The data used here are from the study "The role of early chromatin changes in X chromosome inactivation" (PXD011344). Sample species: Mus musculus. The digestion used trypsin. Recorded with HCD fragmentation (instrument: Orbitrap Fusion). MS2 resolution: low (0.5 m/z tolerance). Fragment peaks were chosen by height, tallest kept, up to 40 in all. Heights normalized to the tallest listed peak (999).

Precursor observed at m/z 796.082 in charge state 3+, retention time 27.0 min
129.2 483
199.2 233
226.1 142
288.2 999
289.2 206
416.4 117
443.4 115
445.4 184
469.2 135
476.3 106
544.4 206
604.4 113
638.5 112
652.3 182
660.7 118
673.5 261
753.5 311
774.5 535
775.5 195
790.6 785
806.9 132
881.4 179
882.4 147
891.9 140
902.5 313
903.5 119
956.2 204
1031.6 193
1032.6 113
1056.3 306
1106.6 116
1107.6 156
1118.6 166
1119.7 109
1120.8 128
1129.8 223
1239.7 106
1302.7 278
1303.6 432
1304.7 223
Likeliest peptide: KFSLKEFGETTSEQTEVAARK (0.99)
Formula: C104H168N28O36 | Bonds covered: 12 of 20 | Order not shown by the fragments: S3-L4, E6-G8, E9-T11, A18-K21
Peaks accounted for:
129.2 483 y1-H2O
199.2 233 unknown
226.1 142 unknown
288.2 999 unknown
289.2 206 unknown
416.4 117 unknown
443.4 115 unknown
445.4 184 y4
469.2 135 b8²⁺
476.3 106 b4
544.4 206 y5
604.4 113 b5
638.5 112 unknown
652.3 182 unknown
660.7 118 unknown
673.5 261 y6
753.5 311 y20³⁺
774.5 535 y7
775.5 195 y7 iso1
790.6 785 unknown
806.9 132 b14²⁺
881.4 179 unknown
882.4 147 unknown
891.9 140 y16²⁺
902.5 313 y8
903.5 119 y8 iso1
956.2 204 y17²⁺
1031.6 193 y9
1032.6 113 y9 iso1
1056.3 306 y19²⁺
1106.6 116 unknown
1107.6 156 unknown
1118.6 166 y10
1119.7 109 y10 iso1
1120.8 128 b20²⁺ or y20-H2O²⁺
1129.8 223 y20²⁺
1239.7 106 unknown
1302.7 278 unknown
1303.6 432 unknown
1304.7 223 unknown